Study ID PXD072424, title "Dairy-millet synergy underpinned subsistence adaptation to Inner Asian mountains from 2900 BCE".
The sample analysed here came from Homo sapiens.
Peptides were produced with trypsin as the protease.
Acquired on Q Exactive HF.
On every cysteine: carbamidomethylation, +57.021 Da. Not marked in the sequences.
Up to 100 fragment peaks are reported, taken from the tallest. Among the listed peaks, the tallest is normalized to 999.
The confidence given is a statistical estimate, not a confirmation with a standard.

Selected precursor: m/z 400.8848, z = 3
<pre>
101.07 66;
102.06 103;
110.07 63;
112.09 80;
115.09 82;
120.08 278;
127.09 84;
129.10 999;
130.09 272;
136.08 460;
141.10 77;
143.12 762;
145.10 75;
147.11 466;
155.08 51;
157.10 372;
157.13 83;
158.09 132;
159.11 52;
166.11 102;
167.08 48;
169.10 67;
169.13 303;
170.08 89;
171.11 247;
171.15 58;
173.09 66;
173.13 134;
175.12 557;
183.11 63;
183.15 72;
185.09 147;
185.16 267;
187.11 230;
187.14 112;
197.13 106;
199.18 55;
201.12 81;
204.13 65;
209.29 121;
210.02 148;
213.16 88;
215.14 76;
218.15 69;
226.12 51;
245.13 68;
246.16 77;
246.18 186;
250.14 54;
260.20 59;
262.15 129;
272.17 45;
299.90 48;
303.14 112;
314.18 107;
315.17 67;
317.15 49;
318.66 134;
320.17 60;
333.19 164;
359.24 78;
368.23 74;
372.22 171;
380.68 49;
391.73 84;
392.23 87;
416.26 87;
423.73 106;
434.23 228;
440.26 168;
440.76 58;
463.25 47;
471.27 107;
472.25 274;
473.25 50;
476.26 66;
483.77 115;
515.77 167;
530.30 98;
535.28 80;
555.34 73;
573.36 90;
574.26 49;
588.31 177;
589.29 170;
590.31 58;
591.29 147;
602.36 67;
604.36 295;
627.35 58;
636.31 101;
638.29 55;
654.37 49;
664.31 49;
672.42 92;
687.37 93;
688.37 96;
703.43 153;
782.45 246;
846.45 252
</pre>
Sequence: AVSPPARN(deam)M(ox)LK
Confidence: 75%
Lower-ranked matches: AVSPP(ox)ARN(deam)MLK (20%)
These differ only in where the modification sits.
Source protein: Cysteine-rich secretory protein 3 (CRISP3, P54108) | Location: 52-62 | Measured neutral mass: 1199.633 Da
Explained peaks for the leading candidate:
112.09 → imm. R-NH3
129.10 → y1-H2O
130.09 → y1-NH3
143.12 → a2
147.11 → y1
171.11 → b2
260.20 → y2
315.17 → y8³⁺
391.73 → y7-CH4SO²⁺
423.73 → y7²⁺
434.23 → b5-H2O
472.25 → y8²⁺
483.77 → y9-CH4SO²⁺
515.77 → y9²⁺
782.45 → y7-CH4SO
846.45 → y7